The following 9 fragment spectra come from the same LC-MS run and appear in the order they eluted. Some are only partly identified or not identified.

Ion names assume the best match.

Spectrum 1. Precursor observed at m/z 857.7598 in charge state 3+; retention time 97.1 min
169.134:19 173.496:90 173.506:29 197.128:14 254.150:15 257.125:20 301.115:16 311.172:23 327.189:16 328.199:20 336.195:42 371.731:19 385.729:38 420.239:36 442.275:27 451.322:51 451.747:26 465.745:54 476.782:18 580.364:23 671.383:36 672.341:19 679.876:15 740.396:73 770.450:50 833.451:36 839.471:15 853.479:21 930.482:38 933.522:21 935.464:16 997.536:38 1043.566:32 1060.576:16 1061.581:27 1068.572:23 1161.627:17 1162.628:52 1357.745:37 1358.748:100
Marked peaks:
740.396  y3
465.745  b5++
451.322  y1
770.450  b4
336.195  b3++
997.536  y6
930.482  b5
385.729  b4++
671.383  b3
1043.566  b6
442.275  b1
580.364  y2
1068.572  y7
853.479  y4
672.341  b9++
327.189  b3-H2O++
301.115  internal N[Deamidated]GQ
ID: [TMTpro]-HTQVC[Carbamidomethyl]IN[Deamidated]GQC[Carbamidomethyl]AGSIC[Carbamidomethyl]EK[TMTpro]
Certainty: good, 85%
Close rivals: [TMTpro]-HTQVC[Carbamidomethyl]INGQ[Deamidated]C[Carbamidomethyl]AGSIC[Carbamidomethyl]EK[TMTpro] - speculative, 10%
Chemical formula: C93[13C]14H177N27[15N]4O35S3
Mass error: +1.5 ppm
Matched intensity: 47%
Bonds covered: 12 of 16
Residues the ladder does not order: T2-Q3, N7-Q9, G12-S13

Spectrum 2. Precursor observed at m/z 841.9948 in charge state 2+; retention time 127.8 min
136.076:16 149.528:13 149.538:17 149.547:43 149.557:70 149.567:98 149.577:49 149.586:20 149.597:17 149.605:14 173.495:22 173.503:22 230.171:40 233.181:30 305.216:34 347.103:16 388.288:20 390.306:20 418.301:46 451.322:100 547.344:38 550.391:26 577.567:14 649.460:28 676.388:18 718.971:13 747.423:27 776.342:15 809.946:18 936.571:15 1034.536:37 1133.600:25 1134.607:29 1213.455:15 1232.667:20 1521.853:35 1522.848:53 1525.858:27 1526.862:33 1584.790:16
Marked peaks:
451.322  y1
418.301  b1
547.344  b2
1034.536  b7
305.216  whole tag
1134.607  b8 M+1
649.460  y3
747.423  b4
550.391  y2
1133.600  b8
1232.667  b9
390.306  a1
676.388  b3
936.571  y6
ID: [TMTpro]-IQ[Deamidated]EAGTEVVK[TMTpro]
Certainty: firm, 99%
Chemical formula: C62[13C]14H129N13[15N]4O24
Mass error: +0.2 ppm
Matched intensity: 38%
Bonds covered: 7 of 9
Residues the ladder does not order: G5-E7

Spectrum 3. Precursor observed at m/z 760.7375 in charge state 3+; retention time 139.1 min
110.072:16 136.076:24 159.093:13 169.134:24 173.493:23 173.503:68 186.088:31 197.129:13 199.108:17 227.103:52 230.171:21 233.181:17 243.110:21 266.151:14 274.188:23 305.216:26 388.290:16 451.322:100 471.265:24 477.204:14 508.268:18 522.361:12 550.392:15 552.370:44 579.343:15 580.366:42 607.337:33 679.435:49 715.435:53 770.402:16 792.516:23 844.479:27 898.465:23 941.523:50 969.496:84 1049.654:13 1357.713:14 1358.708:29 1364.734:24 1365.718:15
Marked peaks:
451.322  y1
969.496  b9
715.435  y3
227.103  internal PE
941.523  y5
552.370  y2
607.337  b5
844.479  y4
305.216  whole tag
136.076  imm. Y
471.265  y5++
169.134  internal PV-CO
1364.734  y10-H2O
898.465  b8
508.268  b4
199.108  internal PE-CO
110.072  imm. H
770.402  b6
579.343  a5
1365.718  y10-NH3
477.204  internal SPEY
159.093  imm. W
197.129  internal PV
ID: LWAHVYAGAPVSSPEYTK[TMTpro]
Certainty: firm, 99%
Chemical formula: C101[13C]7H159N23[15N]2O29
Mass error: -0.2 ppm
Matched intensity: 63%
Bonds covered: 10 of 17
Residues the ladder does not order: L1-H4, A7-G8, P10-S13

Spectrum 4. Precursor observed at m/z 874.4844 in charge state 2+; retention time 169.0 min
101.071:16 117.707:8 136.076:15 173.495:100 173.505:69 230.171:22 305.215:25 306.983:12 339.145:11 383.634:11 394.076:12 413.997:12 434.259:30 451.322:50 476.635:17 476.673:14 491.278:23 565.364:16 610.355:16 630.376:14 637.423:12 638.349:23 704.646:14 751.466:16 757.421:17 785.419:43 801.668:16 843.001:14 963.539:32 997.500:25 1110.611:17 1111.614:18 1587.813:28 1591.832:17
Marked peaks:
451.322  y1
785.419  b4
963.539  y6
434.259  b1
305.215  whole tag
997.500  b6
491.278  b2
638.349  b3
1111.614  y7 M+1
757.421  a4
1110.611  y7
565.364  y2
751.466  y4
610.355  a3
ID: [TMTpro]-Q[Deamidated]GFFPDSVNK[TMTpro]
Certainty: firm, 99%
Chemical formula: C68[13C]14H124N14[15N]4O23
Mass error: +6.0 ppm
Matched intensity: 45%
Bonds covered: 7 of 9
Residues the ladder does not order: P5-D6, S7-V8

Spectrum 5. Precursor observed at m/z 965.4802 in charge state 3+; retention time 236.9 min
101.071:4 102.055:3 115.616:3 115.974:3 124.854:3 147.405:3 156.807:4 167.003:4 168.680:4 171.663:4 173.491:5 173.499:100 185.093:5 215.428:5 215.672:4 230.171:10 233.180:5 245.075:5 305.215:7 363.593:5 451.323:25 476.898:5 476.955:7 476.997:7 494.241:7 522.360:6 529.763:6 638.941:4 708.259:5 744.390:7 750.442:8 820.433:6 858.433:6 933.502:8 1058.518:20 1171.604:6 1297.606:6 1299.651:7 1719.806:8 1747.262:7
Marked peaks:
451.323  y1
1058.518  b6
750.442  y4
305.215  whole tag
744.390  b3
1299.651  b8
1171.604  b7
1297.606  y9
522.360  y2
101.071  imm. Q
ID: [TMTpro]-Q[Deamidated]FYDQALQQAVMDDDANNAK[TMTpro]
Certainty: tentative, 45%
Close rivals: [TMTpro]-QFYDQ[Deamidated]ALQQAVMDDDANNAK[TMTpro] - tentative, 45%

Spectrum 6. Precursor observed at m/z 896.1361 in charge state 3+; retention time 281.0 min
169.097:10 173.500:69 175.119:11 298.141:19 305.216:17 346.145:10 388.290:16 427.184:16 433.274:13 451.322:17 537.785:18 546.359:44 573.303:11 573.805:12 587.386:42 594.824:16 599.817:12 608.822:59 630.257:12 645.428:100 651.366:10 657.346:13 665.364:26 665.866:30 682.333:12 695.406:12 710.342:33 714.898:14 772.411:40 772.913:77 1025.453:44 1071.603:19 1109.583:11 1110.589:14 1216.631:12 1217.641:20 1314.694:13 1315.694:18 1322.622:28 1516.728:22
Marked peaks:
645.428  b4
1025.453  y8
546.359  b3
710.342  y12++
1322.622  y11
1516.728  y13
1071.603  b8
298.141  internal PAQ[Deamidated]
305.216  whole tag
427.184  internal PAQ[Deamidated]E
433.274  b2
682.333  y5
175.119  y1
ID: [TMTpro]-GAIVPAQ[Deamidated]EVPPPTVPMDYSWAR
Certainty: fair, 80%
Close rivals: something unlisted - speculative, 20%

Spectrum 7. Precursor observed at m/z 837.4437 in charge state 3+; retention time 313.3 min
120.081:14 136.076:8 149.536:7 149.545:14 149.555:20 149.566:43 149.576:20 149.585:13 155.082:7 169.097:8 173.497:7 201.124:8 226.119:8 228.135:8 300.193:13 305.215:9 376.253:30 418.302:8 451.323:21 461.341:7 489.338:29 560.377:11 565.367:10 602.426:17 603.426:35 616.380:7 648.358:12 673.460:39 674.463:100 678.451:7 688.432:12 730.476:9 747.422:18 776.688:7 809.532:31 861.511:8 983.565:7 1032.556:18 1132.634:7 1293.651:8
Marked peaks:
376.253  b1
489.338  b2
688.432  b4
560.377  b3
305.215  whole tag
616.380  y5
461.341  a2
ID: [TMTpro]-AIAQSQSVQESMESLLQSIR isolated at M+1
Certainty: speculative, 15%
Close rivals: [TMTpro]-AIAQSQSVQ[Deamidated]ESMESLLQSIR - speculative, 10%; [TMTpro]-AIAQSQ[Deamidated]SVQESMESLLQSIR - speculative, 10%; something unlisted - fair, 65%

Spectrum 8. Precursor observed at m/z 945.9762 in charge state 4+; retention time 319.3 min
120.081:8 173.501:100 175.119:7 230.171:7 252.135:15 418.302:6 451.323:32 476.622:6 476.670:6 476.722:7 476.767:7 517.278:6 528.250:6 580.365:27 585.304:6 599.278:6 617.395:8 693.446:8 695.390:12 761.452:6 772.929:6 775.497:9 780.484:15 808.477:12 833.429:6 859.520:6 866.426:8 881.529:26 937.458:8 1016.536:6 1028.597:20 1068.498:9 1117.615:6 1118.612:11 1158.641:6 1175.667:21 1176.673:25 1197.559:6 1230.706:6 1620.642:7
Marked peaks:
451.323  y1
580.365  y2
695.390  y3
808.477  y4
1068.498  b7
866.426  b5
937.458  b6
1197.559  b8
ID: [TMTpro]-DLMSDAMEEIDLQQASAPVGPQAN[Deamidated]GVLDEK[TMTpro]
Certainty: fair, 70%
Close rivals: something unlisted - speculative, 30%

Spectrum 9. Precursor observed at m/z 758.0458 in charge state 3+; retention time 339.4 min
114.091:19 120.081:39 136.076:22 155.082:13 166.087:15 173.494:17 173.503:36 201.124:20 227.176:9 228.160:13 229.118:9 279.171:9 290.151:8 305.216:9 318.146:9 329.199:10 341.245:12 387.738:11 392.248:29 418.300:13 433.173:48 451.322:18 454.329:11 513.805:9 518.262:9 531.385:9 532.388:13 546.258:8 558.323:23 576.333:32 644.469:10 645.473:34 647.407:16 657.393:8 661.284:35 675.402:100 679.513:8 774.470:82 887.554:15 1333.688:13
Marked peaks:
675.402  b4
774.470  b5
433.173  internal PGYD
120.081  imm. F
661.284  internal PGYDLD
576.333  b3
392.248  b1
558.323  b3-H2O
136.076  imm. Y
201.124  internal IS
647.407  a4
887.554  b6
166.087  y1
155.082  internal PG
1333.688  b10
229.118  internal DL
318.146  internal PGY
305.216  whole tag
279.171  y2
546.258  internal PGYDL
657.393  b4-H2O
ID: [TMTpro]-SPSVVISDDEPGYDLDLF
Certainty: good, 90%
Chemical formula: C96[13C]7H155N19[15N]2O36
Mass error: +1.6 ppm
Matched intensity: 67%
Bonds covered: 8 of 17
Residues the ladder does not order: P2-S3, S7-E10, P11-D16

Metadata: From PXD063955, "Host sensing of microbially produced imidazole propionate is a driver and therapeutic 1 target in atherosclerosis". Sample organism: Mus musculus. Cells lysed in 2% SDS/TCEP buffer with protease and phosphatase inhibitors, boiled, clarified; protein digested and analysed by LC-MS/MS on an Orbitrap Fusion, likely isobaric-labelled multiplexes with peptide fractions. The protease here was trypsin. Mass spectrometer: Orbitrap Fusion. Fragmentation method: HCD.